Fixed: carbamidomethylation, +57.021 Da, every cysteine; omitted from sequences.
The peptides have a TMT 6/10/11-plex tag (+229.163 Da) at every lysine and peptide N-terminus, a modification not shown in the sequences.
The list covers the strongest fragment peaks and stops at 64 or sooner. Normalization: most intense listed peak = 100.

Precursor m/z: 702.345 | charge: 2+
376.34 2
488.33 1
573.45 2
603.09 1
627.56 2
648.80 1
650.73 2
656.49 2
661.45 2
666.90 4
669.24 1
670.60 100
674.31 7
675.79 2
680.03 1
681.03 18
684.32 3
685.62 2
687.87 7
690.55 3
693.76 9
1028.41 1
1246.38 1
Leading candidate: EEM[+15.9949]VNYFAR
Match probability: 0.80
Not ruled out: none of these, probability 0.20
Precursor neutral mass: 1402.675 Da
Peak identities: 670.60: y5; 488.33: b2; 376.34: y3-NH3

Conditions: The sample derives from Homo sapiens. Recorded for this sample: run type: fraction series; material: hiPSC-derived pancreatic endocrine cells and adult pancreatic islets (mixed in TMT pool); extract: basic pH reversed-phase peptide fraction. Cleavage enzyme: trypsin. The instrument was Orbitrap Fusion, and the fragmentation method was CID. Fragment masses are of low resolution, good to about 0.5 m/z.